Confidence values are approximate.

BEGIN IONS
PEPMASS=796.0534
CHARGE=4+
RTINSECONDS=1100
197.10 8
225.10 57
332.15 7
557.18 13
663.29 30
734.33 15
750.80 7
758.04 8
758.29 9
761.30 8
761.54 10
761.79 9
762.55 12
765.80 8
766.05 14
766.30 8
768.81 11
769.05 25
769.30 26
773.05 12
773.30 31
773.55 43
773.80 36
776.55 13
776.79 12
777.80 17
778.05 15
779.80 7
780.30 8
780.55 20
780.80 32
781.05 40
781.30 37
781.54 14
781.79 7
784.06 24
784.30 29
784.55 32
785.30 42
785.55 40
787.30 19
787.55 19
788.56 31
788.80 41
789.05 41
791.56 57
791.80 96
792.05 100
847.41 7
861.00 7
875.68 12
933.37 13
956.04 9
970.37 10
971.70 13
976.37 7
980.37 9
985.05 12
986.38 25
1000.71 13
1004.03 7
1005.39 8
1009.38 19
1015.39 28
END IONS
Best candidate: not identified
Measured neutral mass: 3180.184 Da

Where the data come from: The biological material was derived from Homo sapiens. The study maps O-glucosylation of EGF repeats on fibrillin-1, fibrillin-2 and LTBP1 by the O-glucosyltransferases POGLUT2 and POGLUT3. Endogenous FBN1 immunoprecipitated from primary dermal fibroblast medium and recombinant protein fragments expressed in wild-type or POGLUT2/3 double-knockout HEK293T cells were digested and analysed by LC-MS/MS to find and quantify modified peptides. Recorded for this sample: strain: HEK293T; material: recombinant protein purified from conditioned medium; genotype: POGLUT2 and POGLUT3 double knockout; protein: FBN1 N-terminal fragment. Digestion enzyme: trypsin. Spectra were recorded on Q Exactive using HCD fragmentation.